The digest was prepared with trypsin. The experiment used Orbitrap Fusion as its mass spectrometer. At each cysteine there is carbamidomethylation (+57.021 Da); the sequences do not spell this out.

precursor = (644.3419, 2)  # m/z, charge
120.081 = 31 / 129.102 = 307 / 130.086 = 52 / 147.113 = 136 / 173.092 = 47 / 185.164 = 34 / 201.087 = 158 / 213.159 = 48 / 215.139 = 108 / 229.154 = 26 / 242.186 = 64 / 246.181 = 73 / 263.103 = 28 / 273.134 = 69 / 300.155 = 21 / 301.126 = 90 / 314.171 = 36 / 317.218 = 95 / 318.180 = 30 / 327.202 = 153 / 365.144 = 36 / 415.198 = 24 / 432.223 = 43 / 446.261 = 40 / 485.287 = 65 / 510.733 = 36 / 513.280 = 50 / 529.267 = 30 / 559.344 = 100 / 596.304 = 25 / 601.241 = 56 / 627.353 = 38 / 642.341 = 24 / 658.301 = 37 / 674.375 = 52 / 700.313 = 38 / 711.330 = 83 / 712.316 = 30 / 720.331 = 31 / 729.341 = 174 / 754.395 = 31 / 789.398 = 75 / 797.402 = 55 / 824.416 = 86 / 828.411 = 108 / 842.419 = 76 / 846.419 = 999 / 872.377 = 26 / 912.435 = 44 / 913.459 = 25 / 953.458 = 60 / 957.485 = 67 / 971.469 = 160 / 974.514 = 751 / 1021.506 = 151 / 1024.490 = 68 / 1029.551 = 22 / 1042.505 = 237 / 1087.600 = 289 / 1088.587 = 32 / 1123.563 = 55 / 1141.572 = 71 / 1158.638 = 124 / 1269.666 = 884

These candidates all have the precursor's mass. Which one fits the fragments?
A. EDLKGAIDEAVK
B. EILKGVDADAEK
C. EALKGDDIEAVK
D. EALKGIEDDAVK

C

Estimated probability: 99%
Annotation: 129.102 y1-H2O; 130.086 y1-NH3; 147.113 y1; 173.092 a2; 201.087 b2; 229.154 y2-NH3; 242.186 int LK; 246.181 y2; 300.155 int EAV; 314.171 b3; 317.218 y3; 415.198 y8-NH3^2; 446.261 y4; 559.344 y5; 596.304 b6-H2O; 674.375 y6; 711.330 b7-H2O; 712.316 b7-NH3; 729.341 b7; 789.398 y7; 824.416 b8-H2O; 828.411 y8-H2O; 842.419 b8; 846.419 y8; 953.458 b9-H2O; 957.485 y9-NH3; 971.469 b9; 974.514 y9; 1024.490 b10-H2O; 1042.505 b10; 1087.600 y10; 1123.563 b11-H2O; 1141.572 b11; 1158.638 y11